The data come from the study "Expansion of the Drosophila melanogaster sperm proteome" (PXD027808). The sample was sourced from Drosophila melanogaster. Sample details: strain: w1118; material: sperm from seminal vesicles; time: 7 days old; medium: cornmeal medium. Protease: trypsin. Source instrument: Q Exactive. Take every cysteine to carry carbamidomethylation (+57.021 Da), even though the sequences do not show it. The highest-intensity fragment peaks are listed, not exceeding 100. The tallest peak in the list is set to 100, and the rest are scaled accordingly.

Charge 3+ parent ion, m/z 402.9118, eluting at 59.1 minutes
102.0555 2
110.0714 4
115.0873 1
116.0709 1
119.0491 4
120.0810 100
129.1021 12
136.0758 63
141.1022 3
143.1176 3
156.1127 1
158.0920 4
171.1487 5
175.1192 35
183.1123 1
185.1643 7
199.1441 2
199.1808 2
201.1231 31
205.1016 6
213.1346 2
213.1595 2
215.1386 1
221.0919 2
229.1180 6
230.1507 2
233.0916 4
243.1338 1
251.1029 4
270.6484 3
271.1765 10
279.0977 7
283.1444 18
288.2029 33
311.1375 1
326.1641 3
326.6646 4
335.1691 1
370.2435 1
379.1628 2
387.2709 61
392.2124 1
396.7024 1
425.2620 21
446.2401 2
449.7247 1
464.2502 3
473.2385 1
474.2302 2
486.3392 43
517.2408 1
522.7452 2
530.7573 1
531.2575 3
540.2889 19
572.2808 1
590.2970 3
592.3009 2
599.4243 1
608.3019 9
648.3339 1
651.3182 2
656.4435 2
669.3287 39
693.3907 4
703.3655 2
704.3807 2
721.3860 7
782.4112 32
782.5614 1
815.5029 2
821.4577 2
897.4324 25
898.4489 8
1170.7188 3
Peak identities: 136.0758 = imm. Y; 158.0920 = y1-NH3; 175.1192 = y1; 230.1507 = b2; 271.1765 = y2-NH3; 288.2029 = y2; 370.2435 = y3-NH3; 379.1628 = internal YGTG; 387.2709 = y3; 486.3392 = y4; 590.2970 = b6-H2O; 599.4243 = y5; 608.3019 = b6; 656.4435 = y6; 693.3907 = a7; 721.3860 = b7
Best hit: TKYGTGLVVLR
Assignment confidence: 0.99
Competing matches: n/a
Molecular formula: C55H95N15O15 | Calculated mass: 1205.7132 Da | Share of listed intensity explained: 39% | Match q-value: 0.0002 | Protein match: Male fertility factor kl5 (kl-5, Q5LJN5) | Location: 3550-3560 | Protein's organism: Drosophila melanogaster | Order taken from the database: T1-K2, Y3-T5
Probably co-isolated: FYDLEDHLR, 3+, precursor 403.20. Ions: 311.1375 = b2; 425.2620 = y3; 540.2889 = y4; 669.3287 = y5; 782.4112 = y6